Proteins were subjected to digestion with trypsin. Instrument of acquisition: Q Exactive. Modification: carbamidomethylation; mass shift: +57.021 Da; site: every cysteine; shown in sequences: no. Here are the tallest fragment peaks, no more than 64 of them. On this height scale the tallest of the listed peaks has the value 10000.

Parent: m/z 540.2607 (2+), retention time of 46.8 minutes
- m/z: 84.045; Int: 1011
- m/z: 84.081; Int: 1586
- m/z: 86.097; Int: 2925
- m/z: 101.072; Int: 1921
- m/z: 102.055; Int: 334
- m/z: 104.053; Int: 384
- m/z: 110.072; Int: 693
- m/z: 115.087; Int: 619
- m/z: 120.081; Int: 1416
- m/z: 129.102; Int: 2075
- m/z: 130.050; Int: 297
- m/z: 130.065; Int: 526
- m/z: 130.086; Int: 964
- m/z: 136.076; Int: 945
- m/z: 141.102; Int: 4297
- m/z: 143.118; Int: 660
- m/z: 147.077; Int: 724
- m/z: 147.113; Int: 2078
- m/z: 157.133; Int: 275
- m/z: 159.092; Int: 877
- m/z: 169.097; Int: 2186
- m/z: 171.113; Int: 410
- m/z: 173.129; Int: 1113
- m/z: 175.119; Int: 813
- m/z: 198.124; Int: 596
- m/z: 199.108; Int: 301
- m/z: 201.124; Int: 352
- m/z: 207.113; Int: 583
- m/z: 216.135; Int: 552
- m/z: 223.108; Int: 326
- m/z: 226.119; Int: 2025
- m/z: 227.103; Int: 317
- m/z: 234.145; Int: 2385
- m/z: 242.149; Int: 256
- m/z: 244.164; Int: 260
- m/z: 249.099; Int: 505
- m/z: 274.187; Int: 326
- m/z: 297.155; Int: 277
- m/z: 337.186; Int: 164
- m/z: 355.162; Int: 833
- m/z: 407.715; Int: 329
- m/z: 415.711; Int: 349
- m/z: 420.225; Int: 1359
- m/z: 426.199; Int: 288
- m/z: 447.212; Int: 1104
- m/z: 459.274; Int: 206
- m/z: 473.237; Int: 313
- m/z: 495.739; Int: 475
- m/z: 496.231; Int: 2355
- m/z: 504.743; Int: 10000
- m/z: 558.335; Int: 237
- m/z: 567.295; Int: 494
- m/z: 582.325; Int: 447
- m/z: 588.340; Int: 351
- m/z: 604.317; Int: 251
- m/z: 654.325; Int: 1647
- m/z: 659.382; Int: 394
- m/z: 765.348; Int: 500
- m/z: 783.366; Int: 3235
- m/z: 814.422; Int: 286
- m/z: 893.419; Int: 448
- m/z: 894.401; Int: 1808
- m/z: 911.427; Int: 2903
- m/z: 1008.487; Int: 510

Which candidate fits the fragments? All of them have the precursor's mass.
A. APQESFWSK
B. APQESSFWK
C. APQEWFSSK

Candidate A. Matching the b and y ions to the spectrum gives 12 for A, 10 for B and 10 for C.

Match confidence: 99%
Assigned peaks: 504.743 y8++, 141.102 a2, 783.366 y6, 911.427 y7, 234.145 y2, 496.231 y8-NH3++, 169.097 b2, 147.113 y1, 129.102 y1-H2O, 226.119 int PQ, 101.072 imm Q, 894.401 y7-NH3, 654.325 y5, 84.081 imm K-NH3, 120.081 imm F, 420.225 y3, 447.212 y7-H2O++, 84.045 imm E-H2O, 130.086 y1-NH3, 159.092 imm W, 355.162 int PQE, 198.124 int PQ-CO, 216.135 y2-H2O, 1008.487 y8, 567.295 y4, 495.739 y8-H2O++, 893.419 y7-H2O, 102.055 imm E, 426.199 b4, 297.155 b3